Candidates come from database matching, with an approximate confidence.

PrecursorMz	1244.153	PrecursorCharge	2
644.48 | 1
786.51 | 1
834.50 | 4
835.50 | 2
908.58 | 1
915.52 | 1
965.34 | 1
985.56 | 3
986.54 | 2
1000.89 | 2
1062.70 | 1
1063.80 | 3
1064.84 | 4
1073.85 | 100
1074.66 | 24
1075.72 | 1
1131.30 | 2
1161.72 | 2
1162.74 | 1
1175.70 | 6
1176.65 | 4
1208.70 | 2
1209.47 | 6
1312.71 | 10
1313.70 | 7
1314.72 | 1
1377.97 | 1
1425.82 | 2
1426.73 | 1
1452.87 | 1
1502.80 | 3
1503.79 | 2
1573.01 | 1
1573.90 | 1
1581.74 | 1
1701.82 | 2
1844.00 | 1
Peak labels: y6 at 644.48, b7 at 786.51, b8 at 915.52, y9 at 985.56, y9 isotope at 986.54, y19(2+) at 1073.85, b10 at 1175.70, b10 isotope at 1176.65, y12 at 1312.71, y12 isotope at 1313.70, y13 at 1425.82, y13 isotope at 1426.73, b13 at 1502.80, b13 isotope at 1503.79, b16 at 1844.00
Assignment: LLDPPLHEFLPTEPEDIEALAK
Confidence: 90%
Modifications: none; Molecular formula: C115H179N25O36; Calculated monoisotopic mass: 2486.2945 Da; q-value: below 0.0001; Measured neutral mass: 2486.291 Da; Order not shown by the fragments: L1-D3, P4-H7, P11-E13, P14-D16, I17-K22

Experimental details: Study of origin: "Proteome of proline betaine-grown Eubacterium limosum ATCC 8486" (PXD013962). The sample was prepared from Eubacterium limosum. Sample conditions: strain: ATCC 8486; material: cells; medium: defined medium with 50 mM proline betaine; treatment: growth substrate proline betaine. Enzyme used for proteolysis: trypsin. Acquisition instrument: Orbitrap Fusion. Fragments were measured at unit resolution, so match them within 0.5 m/z.